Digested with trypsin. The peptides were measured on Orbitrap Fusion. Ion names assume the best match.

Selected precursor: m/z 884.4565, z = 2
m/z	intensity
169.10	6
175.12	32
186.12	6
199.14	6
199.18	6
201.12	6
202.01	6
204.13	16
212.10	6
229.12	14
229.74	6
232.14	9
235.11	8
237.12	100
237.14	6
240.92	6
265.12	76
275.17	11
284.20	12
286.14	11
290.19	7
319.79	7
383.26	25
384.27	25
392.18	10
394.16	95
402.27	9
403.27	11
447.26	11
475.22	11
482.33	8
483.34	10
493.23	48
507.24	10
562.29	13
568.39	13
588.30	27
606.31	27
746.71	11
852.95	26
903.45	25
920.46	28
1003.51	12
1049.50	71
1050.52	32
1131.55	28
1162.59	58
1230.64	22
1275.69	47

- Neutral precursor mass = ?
  1766.898 Da, i.e. (m/z − 1.00728) × 2.

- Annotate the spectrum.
  a2 at 237.12, b3 at 394.16, b2 at 265.12, y10 at 1049.50, y11 at 1162.59, b4 at 493.23, y12 at 1275.69, y9 at 920.46, b5-H2O at 588.30, b5 at 606.31, y9-NH3 at 903.45, y2 at 204.13, int EV at 229.12, y6 at 562.29, b4-H2O at 475.22, y3 at 275.17, y5 at 447.26, int YEV at 392.18, int EV-CO at 201.12, y2-H2O at 186.12

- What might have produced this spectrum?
  TYEVLIEETKDTAAGK
Estimated confidence: almost certain